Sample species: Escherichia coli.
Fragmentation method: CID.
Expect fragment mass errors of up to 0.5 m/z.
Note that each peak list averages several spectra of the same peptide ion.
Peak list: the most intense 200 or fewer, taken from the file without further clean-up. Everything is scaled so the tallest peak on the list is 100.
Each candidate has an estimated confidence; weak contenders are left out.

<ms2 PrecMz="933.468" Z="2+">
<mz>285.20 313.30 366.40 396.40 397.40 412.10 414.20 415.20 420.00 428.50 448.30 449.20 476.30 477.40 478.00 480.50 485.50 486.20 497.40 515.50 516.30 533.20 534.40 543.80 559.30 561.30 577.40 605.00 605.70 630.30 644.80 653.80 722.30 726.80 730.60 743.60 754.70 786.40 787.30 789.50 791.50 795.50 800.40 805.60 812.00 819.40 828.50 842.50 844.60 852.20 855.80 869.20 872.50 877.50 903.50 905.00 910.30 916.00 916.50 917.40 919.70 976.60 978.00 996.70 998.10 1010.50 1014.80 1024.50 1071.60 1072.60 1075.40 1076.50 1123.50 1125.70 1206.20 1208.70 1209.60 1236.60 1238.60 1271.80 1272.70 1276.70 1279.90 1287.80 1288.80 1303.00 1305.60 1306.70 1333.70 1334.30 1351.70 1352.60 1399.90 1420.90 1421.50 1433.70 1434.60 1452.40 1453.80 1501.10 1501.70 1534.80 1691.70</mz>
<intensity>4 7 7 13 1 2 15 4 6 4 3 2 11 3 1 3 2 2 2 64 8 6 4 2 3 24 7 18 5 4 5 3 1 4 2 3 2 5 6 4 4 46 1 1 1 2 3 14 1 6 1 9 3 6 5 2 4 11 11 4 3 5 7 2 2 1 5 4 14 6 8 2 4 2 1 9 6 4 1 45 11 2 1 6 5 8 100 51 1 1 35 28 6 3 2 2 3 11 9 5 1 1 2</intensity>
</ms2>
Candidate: LYHFPHGGDVIDSPGVR
Confidence in the match: 99%
Formula: C85H124N24O24
Bond coverage: 9 of 16
Species: Escherichia coli
Residues the ladder does not order: L1-H3, G7-D9, S13-V16
Marked peaks: 313.30 is y3-H2O, 396.40 is b3-H2O, 397.40 is b3-H2O 13C, 414.20 is b3, 415.20 is b3 13C, 515.50 is y5, 533.20 is a4, 561.30 is b4, 605.00 is y12^2, 743.60 is y7, 795.50 is b6, 842.50 is y8, 1024.50 is b9, 1071.60 is y11, 1072.60 is y11 13C, 1123.50 is b10, 1208.70 is y12, 1209.60 is y12 13C, 1236.60 is b11, 1287.80 is y13-H2O, 1305.60 is y13, 1306.70 is y13 13C, 1351.70 is b12, 1352.60 is b12 13C, 1691.70 is b16